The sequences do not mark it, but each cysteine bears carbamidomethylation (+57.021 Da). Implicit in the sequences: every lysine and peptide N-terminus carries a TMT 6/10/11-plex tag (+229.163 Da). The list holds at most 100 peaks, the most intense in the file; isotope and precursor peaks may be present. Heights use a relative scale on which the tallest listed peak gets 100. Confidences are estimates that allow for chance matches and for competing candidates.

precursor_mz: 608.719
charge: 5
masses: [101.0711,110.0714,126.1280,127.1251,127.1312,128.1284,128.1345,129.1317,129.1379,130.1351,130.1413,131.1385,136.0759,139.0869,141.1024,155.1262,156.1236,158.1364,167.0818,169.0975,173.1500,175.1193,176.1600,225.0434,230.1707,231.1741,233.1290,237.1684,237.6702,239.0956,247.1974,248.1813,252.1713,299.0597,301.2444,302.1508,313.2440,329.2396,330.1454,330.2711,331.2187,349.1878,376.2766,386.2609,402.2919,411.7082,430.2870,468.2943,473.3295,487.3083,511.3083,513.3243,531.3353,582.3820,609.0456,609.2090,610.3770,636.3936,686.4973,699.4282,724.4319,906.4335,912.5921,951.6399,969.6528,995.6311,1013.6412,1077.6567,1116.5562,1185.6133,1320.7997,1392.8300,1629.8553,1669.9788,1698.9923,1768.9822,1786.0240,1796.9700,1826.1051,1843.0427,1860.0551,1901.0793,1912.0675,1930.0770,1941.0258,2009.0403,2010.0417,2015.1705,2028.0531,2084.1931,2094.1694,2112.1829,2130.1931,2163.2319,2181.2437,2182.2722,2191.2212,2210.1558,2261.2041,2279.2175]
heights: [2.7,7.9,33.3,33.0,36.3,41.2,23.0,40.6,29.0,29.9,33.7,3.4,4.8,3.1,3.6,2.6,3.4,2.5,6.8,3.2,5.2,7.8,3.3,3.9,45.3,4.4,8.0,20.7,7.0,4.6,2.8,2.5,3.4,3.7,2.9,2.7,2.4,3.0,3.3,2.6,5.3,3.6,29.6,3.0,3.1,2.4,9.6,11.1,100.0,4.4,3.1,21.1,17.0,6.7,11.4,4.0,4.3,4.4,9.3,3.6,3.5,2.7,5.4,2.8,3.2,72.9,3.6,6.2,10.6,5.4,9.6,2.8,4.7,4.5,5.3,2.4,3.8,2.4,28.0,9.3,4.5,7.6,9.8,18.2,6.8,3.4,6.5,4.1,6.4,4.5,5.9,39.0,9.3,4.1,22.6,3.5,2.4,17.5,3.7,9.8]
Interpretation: VKPETPPRQSHSGS[+79.9663]IS[+79.9663]PYPK (confidence 40%) / VKPETPPRQSHS[+79.9663]GSIS[+79.9663]PYPK (confidence 15%) / VKPETPPRQS[+79.9663]HSGSIS[+79.9663]PYPK (confidence 10%) / VKPETPPRQSHS[+79.9663]GS[+79.9663]ISPYPK (confidence 5%) / something unlisted (confidence 30%)
Interpreted peaks, taking the likeliest candidate:
101.0711 → Imm-Q
110.0714 → Imm-H
126.1280 → tag reporter
127.1251 → tag reporter
127.1312 → tag reporter
128.1284 → tag reporter
128.1345 → tag reporter
129.1317 → tag reporter
129.1379 → tag reporter
130.1351 → tag reporter
130.1413 → tag reporter
131.1385 → tag reporter
136.0759 → Imm-Y
230.1707 → tag ion
231.1741 → tag ion+i
237.1684 → y2^2
237.6702 → y2^2+i
301.2444 → a1
329.2396 → b1
376.2766 → y1
473.3295 → y2
636.3936 → y3
686.4973 → b2
912.5921 → b4
995.6311 → b5-18
1013.6412 → b5
1843.0427 → b13-17
1860.0551 → b13
2009.0403 → b14-18
2010.0417 → b14-17

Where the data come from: Taxonomy: Homo sapiens. Recorded for this sample: strain: iPSC line with NKX2-1 GFP and SFTPC tdTomato reporters; material: iPSC-derived alveolar epithelial type 2 cells; genotype: doxycycline-inducible KRAS G12D in AAVS1; extract: phosphopeptide enrichment; tmt mix: doxycycline vs vehicle. Digested with trypsin. These spectra were measured on Q Exactive HF-X. Charge deconvolution was applied to those fragments whose charge was readable.